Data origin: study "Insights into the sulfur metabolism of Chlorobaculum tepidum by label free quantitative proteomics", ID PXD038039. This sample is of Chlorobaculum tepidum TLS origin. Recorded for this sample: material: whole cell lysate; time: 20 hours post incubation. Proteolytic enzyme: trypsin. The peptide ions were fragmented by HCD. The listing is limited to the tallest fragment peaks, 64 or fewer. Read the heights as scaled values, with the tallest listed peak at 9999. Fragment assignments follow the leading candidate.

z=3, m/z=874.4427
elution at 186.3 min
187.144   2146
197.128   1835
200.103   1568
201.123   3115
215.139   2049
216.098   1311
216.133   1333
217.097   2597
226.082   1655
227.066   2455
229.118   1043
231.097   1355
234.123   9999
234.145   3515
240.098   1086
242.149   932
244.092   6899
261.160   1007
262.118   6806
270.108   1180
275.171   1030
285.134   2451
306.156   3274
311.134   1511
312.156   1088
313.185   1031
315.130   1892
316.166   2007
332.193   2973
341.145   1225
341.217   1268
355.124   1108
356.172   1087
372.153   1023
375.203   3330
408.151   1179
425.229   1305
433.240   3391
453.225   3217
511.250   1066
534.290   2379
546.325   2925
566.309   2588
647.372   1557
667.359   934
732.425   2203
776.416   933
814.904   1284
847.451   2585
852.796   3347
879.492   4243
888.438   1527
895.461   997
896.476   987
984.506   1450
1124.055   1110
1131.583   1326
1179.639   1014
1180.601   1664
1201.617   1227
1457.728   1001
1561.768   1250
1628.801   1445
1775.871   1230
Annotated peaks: {"b3": 375.20, "b8++": 453.23, "b20++": 1124.06, "y13-NH3": 1457.73}
Call: QFVADSEKLEVAM(ox)LAIENELAER
Conf.: 60%
Neutral mass: 2620.306 Da